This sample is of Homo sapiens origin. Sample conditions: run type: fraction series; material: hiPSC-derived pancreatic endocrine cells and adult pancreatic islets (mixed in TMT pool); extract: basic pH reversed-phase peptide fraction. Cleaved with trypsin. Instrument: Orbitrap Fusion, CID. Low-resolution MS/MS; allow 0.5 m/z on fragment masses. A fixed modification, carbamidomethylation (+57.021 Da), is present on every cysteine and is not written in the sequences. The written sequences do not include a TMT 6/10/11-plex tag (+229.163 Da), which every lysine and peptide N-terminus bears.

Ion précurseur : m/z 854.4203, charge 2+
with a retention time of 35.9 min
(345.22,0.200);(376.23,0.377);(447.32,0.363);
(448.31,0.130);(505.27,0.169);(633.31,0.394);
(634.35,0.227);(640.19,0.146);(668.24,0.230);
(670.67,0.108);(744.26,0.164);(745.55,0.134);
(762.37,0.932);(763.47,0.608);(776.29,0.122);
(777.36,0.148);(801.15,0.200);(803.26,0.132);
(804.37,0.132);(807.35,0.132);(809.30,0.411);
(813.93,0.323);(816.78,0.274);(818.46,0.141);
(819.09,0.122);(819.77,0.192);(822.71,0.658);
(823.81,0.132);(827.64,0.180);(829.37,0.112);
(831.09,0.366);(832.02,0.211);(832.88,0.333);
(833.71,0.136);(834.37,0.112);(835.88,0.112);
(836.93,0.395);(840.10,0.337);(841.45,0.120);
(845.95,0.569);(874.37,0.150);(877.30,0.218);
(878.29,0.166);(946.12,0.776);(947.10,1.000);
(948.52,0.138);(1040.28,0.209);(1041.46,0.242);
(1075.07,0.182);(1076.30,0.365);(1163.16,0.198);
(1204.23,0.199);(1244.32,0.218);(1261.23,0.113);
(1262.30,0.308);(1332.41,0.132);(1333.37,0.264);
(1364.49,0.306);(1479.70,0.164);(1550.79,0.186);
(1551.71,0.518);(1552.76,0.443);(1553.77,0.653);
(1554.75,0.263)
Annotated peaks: y1 +K at 376.23, y2 +A at 447.32, y4 +SV at 633.31, y5 +E at 762.37, y6 +D at 877.30, y7 +Y at 1040.28, b1 +D at 345.22, b2 +C at 505.27, b3 +Y at 668.24, b4 +Y at 831.09, b5 +D at 946.12, b9 at 1332.41, a3 at 640.19, a4 at 803.26, y2 iso1 at 448.31, b4 iso1 at 832.02
Potential peptides:
- DCYYDESVAK (confident)
Elemental formula: C69[13C]8H116N14[15N]2O25S
Precursor mass error: +1.9 ppm
Backbone bonds with an ion: 8 of 9
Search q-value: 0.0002
Protein's organism: Homo sapiens